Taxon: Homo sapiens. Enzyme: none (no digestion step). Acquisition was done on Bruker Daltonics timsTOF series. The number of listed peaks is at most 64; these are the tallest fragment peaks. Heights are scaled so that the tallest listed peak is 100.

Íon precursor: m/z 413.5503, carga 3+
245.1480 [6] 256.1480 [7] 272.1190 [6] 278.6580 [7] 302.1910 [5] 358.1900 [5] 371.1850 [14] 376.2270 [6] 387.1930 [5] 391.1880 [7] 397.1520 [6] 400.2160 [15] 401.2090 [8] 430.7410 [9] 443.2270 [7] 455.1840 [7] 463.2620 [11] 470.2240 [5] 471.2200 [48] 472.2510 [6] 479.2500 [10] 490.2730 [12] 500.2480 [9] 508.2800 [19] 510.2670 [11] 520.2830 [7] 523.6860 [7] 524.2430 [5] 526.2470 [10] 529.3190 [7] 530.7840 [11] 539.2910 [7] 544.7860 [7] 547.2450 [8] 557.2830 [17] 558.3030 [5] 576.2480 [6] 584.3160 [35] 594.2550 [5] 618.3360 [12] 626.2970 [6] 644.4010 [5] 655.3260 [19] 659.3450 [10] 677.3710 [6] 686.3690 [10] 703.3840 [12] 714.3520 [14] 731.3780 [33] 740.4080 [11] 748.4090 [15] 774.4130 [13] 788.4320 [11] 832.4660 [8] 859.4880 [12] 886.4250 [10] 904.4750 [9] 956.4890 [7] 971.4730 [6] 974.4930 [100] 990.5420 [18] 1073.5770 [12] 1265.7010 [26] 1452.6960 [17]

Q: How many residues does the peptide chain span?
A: Peptide length = 10 residues.

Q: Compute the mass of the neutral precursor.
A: 1237.629 Da, i.e. (m/z − 1.00728) × 3.

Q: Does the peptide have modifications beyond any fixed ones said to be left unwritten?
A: None.

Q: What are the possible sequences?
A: AERNIFKDVF
Posterior probability: 99%
Not ruled out: none in contention

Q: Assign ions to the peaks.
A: b(4) 471.2200 | b(8)-NH3 2+ 479.2500 | y(4)-H2O 490.2730 | y(4) 508.2800 | b(5) 584.3160 | y(5) 655.3260 | a(6) 703.3840 | b(6)-NH3 714.3520 | b(6) 731.3780 | b(7) 859.4880 | b(8)-H2O 956.4890 | b(8) 974.4930 | b(9) 1073.5770